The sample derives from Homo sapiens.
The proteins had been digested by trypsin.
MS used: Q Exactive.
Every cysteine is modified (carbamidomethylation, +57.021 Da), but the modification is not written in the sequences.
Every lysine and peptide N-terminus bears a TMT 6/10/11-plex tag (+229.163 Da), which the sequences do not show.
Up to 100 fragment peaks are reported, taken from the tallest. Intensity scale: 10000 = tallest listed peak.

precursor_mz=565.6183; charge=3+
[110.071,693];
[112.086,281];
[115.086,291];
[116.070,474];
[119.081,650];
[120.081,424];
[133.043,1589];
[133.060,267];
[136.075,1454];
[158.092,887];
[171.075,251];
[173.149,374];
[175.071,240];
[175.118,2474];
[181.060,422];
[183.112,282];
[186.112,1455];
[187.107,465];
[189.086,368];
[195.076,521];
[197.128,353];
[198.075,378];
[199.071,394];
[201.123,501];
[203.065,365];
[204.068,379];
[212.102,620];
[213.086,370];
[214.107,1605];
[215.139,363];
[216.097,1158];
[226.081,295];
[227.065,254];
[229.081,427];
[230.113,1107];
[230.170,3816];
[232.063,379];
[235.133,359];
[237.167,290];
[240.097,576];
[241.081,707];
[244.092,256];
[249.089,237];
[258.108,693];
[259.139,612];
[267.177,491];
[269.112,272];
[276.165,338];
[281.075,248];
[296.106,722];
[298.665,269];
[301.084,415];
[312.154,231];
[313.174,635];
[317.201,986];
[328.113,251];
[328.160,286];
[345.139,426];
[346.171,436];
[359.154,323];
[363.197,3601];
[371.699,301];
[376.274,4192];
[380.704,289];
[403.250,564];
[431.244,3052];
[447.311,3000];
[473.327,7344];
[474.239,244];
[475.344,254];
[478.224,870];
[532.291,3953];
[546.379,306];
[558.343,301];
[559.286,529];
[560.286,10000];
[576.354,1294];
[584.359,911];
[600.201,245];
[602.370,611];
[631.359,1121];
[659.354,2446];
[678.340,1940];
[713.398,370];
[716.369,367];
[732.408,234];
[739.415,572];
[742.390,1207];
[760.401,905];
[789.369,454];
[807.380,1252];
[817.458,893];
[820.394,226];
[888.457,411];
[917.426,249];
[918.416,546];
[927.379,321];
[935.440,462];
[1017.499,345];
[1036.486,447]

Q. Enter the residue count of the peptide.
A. 13 residues long.

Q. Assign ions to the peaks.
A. 175.118 (y1), 276.165 (y2), 363.197 (y3), 478.224 (y4), 678.340 (y6), 807.380 (y7), 935.440 (y8), 1036.486 (y9), 317.201 (b1), 431.244 (b2), 560.286 (b3), 659.354 (b4), 760.401 (b5), 888.457 (b6), 1017.499 (b7), 158.092 (y1-NH3), 259.139 (y2-NH3), 346.171 (y3-NH3), 789.369 (y7-H2O), 917.426 (y8-H2O), 918.416 (y8-NH3), 742.390 (b5-H2O), 403.250 (a2), 532.291 (a3), 631.359 (a4), 732.408 (a5), 171.075 (int. ST-H2O), 175.071 (int. SD-CO), 183.112 (int. VT-H2O), 189.086 (int. ST), 201.123 (int. VT), 203.065 (int. SD), 212.102 (int. TQ-H2O), 216.097 (int. NE-CO), 226.081 (int. NE-H2O), 230.113 (int. TQ), 240.097 (int. QE-H2O), 244.092 (int. NE), 258.108 (int. QE), 359.154 (int. TQE), 112.086 (immonium R-NH3), 230.170 (tag ion)

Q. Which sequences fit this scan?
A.
1. SNEVTQEISDSTR (99%)

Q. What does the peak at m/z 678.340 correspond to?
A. m/z 678.340 corresponds to y6, i.e. the last 6 residues (ISDSTR), charge 1+.

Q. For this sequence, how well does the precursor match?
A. Computed m/z 565.6180, giving +0.5 ppm error.